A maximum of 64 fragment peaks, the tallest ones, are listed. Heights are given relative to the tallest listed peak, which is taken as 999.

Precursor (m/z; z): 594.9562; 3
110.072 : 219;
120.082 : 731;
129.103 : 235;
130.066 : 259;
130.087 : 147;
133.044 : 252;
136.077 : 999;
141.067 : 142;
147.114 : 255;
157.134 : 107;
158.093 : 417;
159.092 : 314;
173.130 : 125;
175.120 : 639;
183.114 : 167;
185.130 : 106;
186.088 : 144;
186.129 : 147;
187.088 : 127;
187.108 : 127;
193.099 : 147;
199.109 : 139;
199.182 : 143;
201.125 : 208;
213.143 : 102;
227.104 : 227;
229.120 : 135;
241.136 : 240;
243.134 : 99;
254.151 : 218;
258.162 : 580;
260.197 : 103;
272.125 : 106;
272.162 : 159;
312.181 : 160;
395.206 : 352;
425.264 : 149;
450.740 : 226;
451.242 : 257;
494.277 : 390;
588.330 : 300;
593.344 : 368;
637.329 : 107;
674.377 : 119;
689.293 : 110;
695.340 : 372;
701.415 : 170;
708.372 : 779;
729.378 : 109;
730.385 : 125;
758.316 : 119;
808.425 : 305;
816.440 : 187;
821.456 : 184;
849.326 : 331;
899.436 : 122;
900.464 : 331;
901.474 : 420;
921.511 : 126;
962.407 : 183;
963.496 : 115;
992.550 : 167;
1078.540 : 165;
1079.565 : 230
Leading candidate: ATYHTDC[+57.0215]IIDVVGYR
Probability: 99%
Alternative assignments: none
Mods: carbamidomethylation on C7
Precursor error: +3.4 ppm
Cleavages seen: 8 of 14
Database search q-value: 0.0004
From protein: 2-oxoglutarate dehydrogenase, mitochondrial (KGD1, A0A1D8PJ26)
Precursor neutral mass: 1781.847 Da
Order not shown by the fragments: A1-D6, G13-Y14
Matched peaks:
* 175.120 = y1
* 395.206 = y3
* 494.277 = y4
* 593.344 = y5
* 708.372 = y6
* 821.456 = y7
* 689.293 = b6
* 849.326 = b7
* 962.407 = b8
* 158.093 = y1-NH3
* 110.072 = imm(H)
* 133.044 = imm(C(cam))
* 136.077 = imm(Y)

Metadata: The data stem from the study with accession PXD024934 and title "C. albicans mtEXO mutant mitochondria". The sample originates from Candida albicans. Sample conditions: material: isolated mitochondria; extract: FASP trypsin digest. Protease: trypsin. How were the spectra acquired? On LTQ Orbitrap Elite, using HCD.